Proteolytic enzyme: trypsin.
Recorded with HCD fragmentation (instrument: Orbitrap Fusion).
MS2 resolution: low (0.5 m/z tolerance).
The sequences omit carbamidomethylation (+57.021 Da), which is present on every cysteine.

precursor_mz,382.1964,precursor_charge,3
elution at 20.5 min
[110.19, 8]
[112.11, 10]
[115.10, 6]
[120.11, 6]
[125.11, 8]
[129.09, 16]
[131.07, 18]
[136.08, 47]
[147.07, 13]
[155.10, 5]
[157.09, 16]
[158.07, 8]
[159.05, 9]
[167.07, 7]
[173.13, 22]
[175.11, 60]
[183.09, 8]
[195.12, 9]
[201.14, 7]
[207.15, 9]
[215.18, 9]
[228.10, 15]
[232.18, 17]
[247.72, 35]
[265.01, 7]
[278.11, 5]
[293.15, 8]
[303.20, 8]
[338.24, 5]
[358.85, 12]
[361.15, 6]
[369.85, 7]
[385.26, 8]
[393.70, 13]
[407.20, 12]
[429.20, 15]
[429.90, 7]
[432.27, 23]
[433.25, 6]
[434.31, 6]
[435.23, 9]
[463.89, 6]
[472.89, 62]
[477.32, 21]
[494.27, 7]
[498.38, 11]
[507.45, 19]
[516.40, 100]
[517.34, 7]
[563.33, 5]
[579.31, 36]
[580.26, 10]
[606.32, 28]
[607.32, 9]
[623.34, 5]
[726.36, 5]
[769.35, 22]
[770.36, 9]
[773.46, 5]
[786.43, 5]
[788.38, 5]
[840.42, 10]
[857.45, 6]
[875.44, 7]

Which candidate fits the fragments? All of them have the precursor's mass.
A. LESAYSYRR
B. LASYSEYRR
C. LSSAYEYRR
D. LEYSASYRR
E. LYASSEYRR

Answer: C, LSSAYEYRR.

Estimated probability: 0.99
Annotated peaks: 516.40 y8++, 472.89 y7++, 175.11 y1+, 136.08 immonium Y, 247.72 y3++, 173.13 a2+, 157.09 y1-H2O+, 429.20 y6++, 393.70 y5++, 183.09 b2-H2O+, 201.14 b2+, 494.27 y3+, 857.45 y6+, 623.34 y4+, 786.43 y5+